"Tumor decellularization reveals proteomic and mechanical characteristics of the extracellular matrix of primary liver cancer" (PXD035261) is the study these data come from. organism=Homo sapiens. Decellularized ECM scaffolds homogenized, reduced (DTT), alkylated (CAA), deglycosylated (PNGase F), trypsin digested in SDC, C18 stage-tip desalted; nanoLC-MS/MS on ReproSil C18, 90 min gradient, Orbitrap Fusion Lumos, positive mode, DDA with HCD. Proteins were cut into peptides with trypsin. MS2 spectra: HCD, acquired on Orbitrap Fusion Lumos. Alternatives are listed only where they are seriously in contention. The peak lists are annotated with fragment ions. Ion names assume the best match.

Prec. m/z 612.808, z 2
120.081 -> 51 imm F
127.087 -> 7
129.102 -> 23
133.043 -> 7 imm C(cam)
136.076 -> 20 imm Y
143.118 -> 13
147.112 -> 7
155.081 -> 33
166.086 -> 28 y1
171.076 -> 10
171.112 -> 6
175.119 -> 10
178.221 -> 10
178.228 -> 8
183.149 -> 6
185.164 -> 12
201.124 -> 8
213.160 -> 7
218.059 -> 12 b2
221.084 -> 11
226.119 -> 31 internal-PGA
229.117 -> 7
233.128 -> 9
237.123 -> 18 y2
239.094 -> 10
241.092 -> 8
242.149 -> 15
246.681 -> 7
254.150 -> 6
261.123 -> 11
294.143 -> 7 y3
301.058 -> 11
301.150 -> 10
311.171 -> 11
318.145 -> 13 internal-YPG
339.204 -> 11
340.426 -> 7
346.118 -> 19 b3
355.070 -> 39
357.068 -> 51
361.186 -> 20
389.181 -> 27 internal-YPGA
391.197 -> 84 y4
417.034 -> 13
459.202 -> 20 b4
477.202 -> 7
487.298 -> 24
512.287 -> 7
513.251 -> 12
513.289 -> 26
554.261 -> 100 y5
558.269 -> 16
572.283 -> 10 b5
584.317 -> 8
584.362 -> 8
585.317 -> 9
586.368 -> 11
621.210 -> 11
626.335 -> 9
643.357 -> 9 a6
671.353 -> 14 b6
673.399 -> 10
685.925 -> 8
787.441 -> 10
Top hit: GC[Carbamidomethyl]QLLVYPGAF
Conf.: 99%
Modifications: carbamidomethylation on C2
Chemical formula: C57H85N13O15S
Intensity explained: 44%
Bond coverage: 9 of 10
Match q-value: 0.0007
Organism: Homo sapiens
Measured neutral mass: 1223.601 Da